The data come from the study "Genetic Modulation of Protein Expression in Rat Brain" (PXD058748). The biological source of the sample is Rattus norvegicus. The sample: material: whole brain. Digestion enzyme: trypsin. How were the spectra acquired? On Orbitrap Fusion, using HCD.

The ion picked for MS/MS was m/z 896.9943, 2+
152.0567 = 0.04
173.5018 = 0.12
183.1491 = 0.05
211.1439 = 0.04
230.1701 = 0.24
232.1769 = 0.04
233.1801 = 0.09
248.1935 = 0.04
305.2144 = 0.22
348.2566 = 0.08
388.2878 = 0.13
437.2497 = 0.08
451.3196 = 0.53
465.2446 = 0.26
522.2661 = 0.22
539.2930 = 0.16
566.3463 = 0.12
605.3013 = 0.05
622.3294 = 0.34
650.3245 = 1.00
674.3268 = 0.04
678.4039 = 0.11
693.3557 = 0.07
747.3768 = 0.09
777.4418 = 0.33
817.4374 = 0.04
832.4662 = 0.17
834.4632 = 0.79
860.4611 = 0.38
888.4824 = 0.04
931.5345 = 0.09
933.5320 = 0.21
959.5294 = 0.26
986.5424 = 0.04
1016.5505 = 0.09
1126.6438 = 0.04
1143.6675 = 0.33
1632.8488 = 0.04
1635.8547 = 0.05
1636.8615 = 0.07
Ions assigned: {"y1": 451.32, "y2": 566.35, "y4": 777.44, "y5": 834.46, "y6": 933.53, "y8": 1143.67, "b1": 465.24, "b2": 522.27, "b3": 650.32, "b4": 747.38, "b5": 860.46, "b6": 959.53, "b7": 1016.55, "y5-NH3": 817.44, "y8-NH3": 1126.64, "a1": 437.25, "a3": 622.33, "a5": 832.47, "a6": 931.53, "parent-NH3²⁺": 888.48, "PL-CO internal": 183.15, "PL internal": 211.14, "intact tag": 305.21}
Match: (tmtpro)-C(cam)GQPLVGPNDK(tmtpro)
Match probability: 0.99
Not ruled out: none
PTMs: a TMTpro tag on the N-terminus, carbamidomethylation on C1 and a TMTpro tag on K11
Explained intensity: 80%
Backbone bonds with an ion: 9 of 10
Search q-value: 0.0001
Protein's organism: Rattus norvegicus
Precursor neutral mass: 1791.974 Da